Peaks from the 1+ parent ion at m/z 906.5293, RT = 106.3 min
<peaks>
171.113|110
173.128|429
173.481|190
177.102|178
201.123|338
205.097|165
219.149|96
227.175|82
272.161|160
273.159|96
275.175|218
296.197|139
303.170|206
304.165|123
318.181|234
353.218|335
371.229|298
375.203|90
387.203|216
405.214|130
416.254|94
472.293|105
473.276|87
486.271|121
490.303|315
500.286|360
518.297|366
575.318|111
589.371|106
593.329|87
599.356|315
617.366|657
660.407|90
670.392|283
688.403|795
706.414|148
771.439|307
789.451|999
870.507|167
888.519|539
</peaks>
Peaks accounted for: 593.329: y6, 706.414: y7, 201.123: b2, 371.229: b4, 518.297: b5, 617.366: b6, 688.403: b7, 789.451: b8, 272.161: y3-H2O, 575.318: y6-H2O, 353.218: b4-H2O, 500.286: b5-H2O, 599.356: b6-H2O, 670.392: b7-H2O, 771.439: b8-H2O, 173.128: a2, 490.303: a5, 589.371: a6, 660.407: a7, 888.519: p-H2O, 171.113: internal LG, 177.102: internal GF-CO, 205.097: internal GF, 227.175: internal LL, 304.165: internal GFV, 318.181: internal LGF, 375.203: internal GFVA
Proposed sequence: SLLGFVATV
Probability: 99%
Modified residues: none
Theoretical neutral mass: 905.5222 Da
Source protein: UDP-N-acetylglucosamine--dolichyl-phosphate N-acetylglucosaminephosphotransferase (DPAGT1, Q9H3H5)
Residues: 18-26
Precursor neutral mass: 905.522 Da

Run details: The sample was taken from Homo sapiens. Experimental condition: run type: fraction series; strain: SK-N-MC expressing HLA-A*02:01; material: cells; health: Ewing sarcoma; treatment: untreated; extract: HLA class I peptides (bb7.2 immunoprecipitation); fraction: 1. Digestion enzyme: none used. The data come from Orbitrap Fusion.